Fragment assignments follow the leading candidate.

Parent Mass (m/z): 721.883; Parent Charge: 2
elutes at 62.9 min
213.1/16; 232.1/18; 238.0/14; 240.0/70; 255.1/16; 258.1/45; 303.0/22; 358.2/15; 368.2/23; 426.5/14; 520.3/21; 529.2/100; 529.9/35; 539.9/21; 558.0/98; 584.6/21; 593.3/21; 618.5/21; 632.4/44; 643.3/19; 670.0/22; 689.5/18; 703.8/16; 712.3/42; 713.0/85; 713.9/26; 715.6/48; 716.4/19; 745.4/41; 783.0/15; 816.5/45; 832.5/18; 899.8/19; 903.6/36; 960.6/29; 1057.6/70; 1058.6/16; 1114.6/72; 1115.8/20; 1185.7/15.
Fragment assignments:
y2 +GR: 232.1
y3 +A: 303.0
y6 +ESI: 632.4
y7 +L: 745.4
y8 +A: 816.5
y9 +S: 903.6
y10 +G: 960.6
y11 +P: 1057.6
y11++: 529.2
y12 +G: 1114.6
y12++: 558.0
y13 +A: 1185.7
y13++: 593.3
b3 +GSL: 258.1
y11-H2O++: 520.3
b3-H2O: 240.0
b5-H2O: 368.2
a5: 358.2
precursor-H2O++: 713.0
y11 M+1: 1058.6
Shortlist:
  GSLAGPGSALESIAGR (0.99)
Mods: none
Chemical formula: C60H103N19O22
Theoretical neutral mass: 1441.7525 Da
Explained intensity: 67%
Bonds covered: 10 of 15
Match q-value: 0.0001
Order taken from the database: G1-L3, E11-I13, G15-R16

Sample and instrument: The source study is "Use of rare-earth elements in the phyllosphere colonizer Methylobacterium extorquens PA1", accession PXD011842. The sample under study is from Methylorubrum extorquens PA1. Conditions of this sample: strain: PA1; material: bacterial cells; setting: in planta (Arabidopsis thaliana phyllosphere). The protease here was trypsin. Precursors were fragmented using HCD; instrument: Orbitrap Fusion. The fragment scans are low resolution (about ±0.5 m/z).